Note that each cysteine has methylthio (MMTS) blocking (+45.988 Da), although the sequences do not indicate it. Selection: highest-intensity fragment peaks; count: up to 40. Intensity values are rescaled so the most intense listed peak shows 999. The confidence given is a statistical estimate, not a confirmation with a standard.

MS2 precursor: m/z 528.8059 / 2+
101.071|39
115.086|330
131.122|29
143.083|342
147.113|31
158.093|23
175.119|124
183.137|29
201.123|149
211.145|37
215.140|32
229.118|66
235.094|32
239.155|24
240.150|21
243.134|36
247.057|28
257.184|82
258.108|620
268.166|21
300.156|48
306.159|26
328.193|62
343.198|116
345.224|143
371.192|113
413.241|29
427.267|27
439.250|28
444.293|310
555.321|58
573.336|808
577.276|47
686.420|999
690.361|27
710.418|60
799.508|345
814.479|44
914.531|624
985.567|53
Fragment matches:
115.09,a2
143.08,b2
158.09,y1-NH3
175.12,y1
201.12,int(DL-CO)
215.14,int(LE-CO)
229.12,int(DL)
243.13,int(LE)
258.11,b3
300.16,int(ADL)
343.20,a4
345.22,y3
371.19,b4
413.24,int(ADLL)
427.27,y4-NH3
444.29,y4
555.32,y5-H2O
573.34,y5
686.42,y6
799.51,y7
914.53,y8
985.57,y9
Putative peptide: AADLLEVGLR
Reliability: very high
Modified residues: none
Molecular formula: C46H81N13O15
Cleavages seen: 8 of 9
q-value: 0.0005
From protein: Vitellogenin (EOD39_12989, A0A662YPP2)
Location: 670-679
Neutral mass: 1055.597 Da
Peptide ends: one end was not made by the enzyme
Order not fixed by the main ion series: G8-L9

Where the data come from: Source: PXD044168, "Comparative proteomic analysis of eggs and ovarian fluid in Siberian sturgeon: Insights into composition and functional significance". organism=Acipenser baerii. Comparative proteomic study of eggs and ovarian fluid collected from the same five hormonally stimulated Siberian sturgeon females in the spawning season. The aim was to characterise the protein composition of both materials and identify differentially abundant proteins and their functions. Protein cleavage by trypsin. What were the spectra measured on? Orbitrap Exploris 480.